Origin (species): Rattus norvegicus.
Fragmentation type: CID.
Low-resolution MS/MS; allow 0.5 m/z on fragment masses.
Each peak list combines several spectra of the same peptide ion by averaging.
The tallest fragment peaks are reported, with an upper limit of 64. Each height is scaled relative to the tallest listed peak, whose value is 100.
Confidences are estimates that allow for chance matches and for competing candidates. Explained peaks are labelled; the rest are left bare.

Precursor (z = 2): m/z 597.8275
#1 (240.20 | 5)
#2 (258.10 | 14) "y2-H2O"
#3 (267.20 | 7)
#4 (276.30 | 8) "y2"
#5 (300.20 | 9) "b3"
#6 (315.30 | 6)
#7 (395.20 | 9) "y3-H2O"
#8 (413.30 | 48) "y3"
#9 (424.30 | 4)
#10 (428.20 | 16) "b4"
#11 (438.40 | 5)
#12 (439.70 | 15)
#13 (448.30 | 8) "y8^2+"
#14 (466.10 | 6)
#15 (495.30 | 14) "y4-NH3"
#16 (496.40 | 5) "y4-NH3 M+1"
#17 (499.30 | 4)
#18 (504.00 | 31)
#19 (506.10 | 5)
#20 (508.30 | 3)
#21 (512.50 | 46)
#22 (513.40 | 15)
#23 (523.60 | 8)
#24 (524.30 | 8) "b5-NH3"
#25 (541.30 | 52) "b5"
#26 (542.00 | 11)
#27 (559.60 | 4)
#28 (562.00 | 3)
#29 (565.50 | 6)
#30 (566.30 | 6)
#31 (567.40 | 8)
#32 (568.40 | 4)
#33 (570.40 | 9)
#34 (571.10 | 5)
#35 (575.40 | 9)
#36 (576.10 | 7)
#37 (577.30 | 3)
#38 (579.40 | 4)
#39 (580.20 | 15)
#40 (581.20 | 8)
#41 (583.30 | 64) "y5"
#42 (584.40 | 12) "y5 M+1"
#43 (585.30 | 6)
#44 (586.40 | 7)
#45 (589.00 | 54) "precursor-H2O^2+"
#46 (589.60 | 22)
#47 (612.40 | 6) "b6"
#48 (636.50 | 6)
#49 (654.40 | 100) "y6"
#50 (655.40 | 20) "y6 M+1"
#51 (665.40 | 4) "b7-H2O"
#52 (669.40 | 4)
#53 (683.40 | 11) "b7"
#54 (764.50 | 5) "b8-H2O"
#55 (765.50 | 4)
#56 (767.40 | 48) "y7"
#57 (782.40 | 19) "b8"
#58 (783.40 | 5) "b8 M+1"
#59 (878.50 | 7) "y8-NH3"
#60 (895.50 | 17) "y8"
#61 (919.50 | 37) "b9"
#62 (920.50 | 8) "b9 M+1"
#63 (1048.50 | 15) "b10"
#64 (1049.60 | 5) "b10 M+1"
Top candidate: LGEQLAAVHEK, probability 0.99
Modifications: none
Molecular formula: C52H87N15O17
Bond coverage: 8 of 10
Source protein: Utrophin (Utrn, G3V7L1)
Protein positions: 1910-1920